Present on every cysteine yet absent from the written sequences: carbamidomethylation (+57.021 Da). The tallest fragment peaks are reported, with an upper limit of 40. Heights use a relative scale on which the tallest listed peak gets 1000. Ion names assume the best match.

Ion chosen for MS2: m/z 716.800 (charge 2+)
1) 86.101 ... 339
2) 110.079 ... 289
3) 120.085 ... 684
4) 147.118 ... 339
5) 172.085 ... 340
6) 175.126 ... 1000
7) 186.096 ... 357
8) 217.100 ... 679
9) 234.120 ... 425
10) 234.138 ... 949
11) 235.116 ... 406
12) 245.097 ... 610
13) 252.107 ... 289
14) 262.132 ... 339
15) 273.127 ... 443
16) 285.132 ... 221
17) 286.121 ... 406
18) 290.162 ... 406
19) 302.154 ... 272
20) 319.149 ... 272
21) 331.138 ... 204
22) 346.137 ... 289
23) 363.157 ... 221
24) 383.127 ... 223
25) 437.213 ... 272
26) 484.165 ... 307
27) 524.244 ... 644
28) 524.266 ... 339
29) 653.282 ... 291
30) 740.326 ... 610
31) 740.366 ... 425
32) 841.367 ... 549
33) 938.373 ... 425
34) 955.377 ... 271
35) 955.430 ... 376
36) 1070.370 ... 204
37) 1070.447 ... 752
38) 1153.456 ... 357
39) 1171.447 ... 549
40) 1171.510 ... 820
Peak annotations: 437.213 = y(3)+, 524.244 = y(4)+, 653.282 = y(5)+, 740.326 = y(6)+, 841.367 = y(7)+, 955.430 = y(8)+, 1070.447 = y(9)+, 1171.510 = y(10)+, 363.157 = b(3)+, 273.127 = y(2)-NH3+, 938.373 = y(8)-NH3+, 1153.456 = y(10)-H2O+, 245.097 = b(2)-NH3+, 346.137 = b(3)-NH3+, 234.120 = a(2)+
Candidates, best first:
1. NFTDNTSESFDR (0.99)
Modifications: none | Calculated mass: 1431.5903 Da | Matched intensity: 41% | Cleavages seen: 8 of 11 | Precursor neutral mass: 1431.585 Da | Specificity: one end was not made by the enzyme

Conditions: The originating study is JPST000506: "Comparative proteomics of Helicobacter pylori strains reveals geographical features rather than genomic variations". The sample: organism: Helicobacter pylori. Digestion: trypsin.